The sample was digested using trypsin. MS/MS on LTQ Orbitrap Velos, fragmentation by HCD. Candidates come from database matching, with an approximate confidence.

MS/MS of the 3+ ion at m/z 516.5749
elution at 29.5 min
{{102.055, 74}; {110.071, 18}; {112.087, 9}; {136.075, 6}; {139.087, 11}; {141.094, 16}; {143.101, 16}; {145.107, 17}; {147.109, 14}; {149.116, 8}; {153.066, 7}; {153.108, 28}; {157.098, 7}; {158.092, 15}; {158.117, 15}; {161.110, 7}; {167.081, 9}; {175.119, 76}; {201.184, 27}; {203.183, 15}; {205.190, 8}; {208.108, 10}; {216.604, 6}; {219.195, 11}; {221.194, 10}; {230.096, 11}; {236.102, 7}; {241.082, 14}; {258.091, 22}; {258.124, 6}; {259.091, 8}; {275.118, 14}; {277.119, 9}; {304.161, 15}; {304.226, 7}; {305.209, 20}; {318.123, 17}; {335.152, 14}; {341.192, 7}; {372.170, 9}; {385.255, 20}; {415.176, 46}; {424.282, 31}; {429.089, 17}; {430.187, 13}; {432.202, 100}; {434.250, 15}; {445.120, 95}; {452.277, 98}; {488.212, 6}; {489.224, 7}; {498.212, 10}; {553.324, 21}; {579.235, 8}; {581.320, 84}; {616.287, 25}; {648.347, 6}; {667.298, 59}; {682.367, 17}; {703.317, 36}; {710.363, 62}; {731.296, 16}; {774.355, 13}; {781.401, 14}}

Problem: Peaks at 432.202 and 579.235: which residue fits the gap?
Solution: Subtraction gives 147.033, which matches the residue mass of methionine (M) with oxidation (147.035).

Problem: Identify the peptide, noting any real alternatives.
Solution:
1. (+304.21)-FEEASTM(+15.99)PC(+57.02)R (confident, 99%)

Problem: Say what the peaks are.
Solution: 175.119 (y(1) +R) | 335.152 (y(2) +C(+57.02)) | 432.202 (y(3) +P) | 216.604 (y(3)^2) | 579.235 (y(4) +M(+15.99)) | 452.277 (b(1) +(+304.21)-F) | 581.320 (b(2) +E) | 710.363 (b(3) +E) | 781.401 (b(4) +A) | 158.092 (y(1)-NH3) | 318.123 (y(2)-NH3) | 415.176 (y(3)-NH3) | 616.287 (y(5)-CH4SO) | 703.317 (y(6)-CH4SO) | 424.282 (a(1)) | 553.324 (a(2)) | 682.367 (a(3)) | 774.355 (prec^2) | 230.096 (int(PC(+57.02)-CO)) | 241.082 (int(EE-H2O)) | 258.091 (int(PC(+57.02))) | 259.091 (int(EE)) | 102.055 (imm(E)) | 112.087 (imm(R-NH3)) | 305.209 (tag ion)

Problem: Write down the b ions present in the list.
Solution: b1, b2, b3 and b4.

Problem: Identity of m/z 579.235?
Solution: That's y(4) at m/z 579.235, in other words the last 4 residues (MPCR), charge 1+.

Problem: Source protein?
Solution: Transducin beta-like protein 2 (Tbl2, A6J0E6, Rattus norvegicus), residues 322 to 331.